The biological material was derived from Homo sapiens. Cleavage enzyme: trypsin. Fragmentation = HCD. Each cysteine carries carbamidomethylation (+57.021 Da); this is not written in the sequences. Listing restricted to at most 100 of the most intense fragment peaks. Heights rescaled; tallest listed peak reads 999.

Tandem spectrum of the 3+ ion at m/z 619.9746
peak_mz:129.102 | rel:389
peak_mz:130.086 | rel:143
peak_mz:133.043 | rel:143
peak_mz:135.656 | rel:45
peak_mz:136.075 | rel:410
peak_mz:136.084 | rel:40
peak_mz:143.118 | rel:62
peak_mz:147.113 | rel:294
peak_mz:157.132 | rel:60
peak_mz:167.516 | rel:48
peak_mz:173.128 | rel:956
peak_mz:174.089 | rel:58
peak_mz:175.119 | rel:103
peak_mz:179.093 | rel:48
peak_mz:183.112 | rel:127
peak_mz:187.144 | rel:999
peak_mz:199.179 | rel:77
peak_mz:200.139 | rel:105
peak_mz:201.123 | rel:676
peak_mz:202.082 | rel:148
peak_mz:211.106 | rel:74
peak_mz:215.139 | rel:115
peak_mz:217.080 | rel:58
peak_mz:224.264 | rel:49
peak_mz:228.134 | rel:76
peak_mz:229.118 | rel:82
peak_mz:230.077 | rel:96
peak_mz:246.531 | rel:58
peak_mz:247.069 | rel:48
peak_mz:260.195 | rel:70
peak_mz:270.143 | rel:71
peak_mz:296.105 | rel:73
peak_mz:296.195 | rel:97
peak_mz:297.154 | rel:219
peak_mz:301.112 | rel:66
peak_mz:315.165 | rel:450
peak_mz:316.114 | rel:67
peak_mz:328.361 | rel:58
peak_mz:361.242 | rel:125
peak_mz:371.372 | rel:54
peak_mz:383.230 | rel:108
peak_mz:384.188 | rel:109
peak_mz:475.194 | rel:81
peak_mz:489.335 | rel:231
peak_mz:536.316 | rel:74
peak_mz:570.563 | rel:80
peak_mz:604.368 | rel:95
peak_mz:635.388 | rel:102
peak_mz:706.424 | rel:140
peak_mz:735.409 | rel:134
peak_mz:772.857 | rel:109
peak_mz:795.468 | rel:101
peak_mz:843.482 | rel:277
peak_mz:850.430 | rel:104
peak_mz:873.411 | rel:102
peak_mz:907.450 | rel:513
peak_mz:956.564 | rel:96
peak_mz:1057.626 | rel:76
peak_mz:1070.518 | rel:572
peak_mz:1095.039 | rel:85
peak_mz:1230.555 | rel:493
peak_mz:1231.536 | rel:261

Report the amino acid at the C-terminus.
K, that is, lysine.

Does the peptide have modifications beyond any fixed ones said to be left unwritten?
No.

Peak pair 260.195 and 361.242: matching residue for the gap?
The gap comes to 101.047. The residue that fits is threonine (T), residue mass 101.048.

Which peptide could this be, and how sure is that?
ISLNSLCYGDMDKTIK (0.99)

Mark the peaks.
129.102  y1-H2O+
130.086  y1-NH3+
133.043  C(cam) immonium
136.075  Y immonium
147.113  y1+
173.128  a2+
174.089  int NS-CO
183.112  b2-H2O+
187.144  int TI-CO
200.139  int LN-CO
201.123  b2+
202.082  int NS
215.139  int TI
228.134  int LN
260.195  y2+
296.195  b3-H2O+
297.154  int SLN-H2O
315.165  int SLN
361.242  y3+
475.194  int NSLC
489.335  y4+
604.368  y5+
735.409  y6+
772.857  y13++
850.430  y7+
907.450  y8+
1070.518  y9+
1230.555  y10+

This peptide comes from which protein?
Copine-3 (CPNE3, O75131), residues 196 to 211.

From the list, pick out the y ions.
y1, y2, y3, y4, y5, y6, y7, y8, y9, y10 and y13.

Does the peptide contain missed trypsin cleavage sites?
1 left uncut: after K13.

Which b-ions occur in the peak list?
b2.